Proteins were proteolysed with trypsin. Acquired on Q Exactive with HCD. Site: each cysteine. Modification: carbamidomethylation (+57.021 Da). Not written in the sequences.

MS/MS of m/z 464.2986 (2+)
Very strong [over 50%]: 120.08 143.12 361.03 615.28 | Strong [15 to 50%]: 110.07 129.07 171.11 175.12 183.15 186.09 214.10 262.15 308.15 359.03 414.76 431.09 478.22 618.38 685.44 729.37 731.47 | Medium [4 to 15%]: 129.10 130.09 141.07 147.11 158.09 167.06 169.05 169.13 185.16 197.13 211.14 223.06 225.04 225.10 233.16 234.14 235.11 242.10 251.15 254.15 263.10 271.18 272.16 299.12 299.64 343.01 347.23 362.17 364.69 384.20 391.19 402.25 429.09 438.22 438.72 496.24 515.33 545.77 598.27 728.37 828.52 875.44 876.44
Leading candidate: VPLGTLLSK, fairly high, 90%
Modified residues: none; Matched intensity: 16%; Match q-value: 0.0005; Order not fixed by the main ion series: G4-L6
Ion assignments:
mz,ion
618.38,y6
414.76,y8^2
731.47,y7
197.13,b2
169.13,a2
129.10,y1-H2O
234.14,y2
828.52,y8
147.11,y1
130.09,y1-NH3
347.23,y3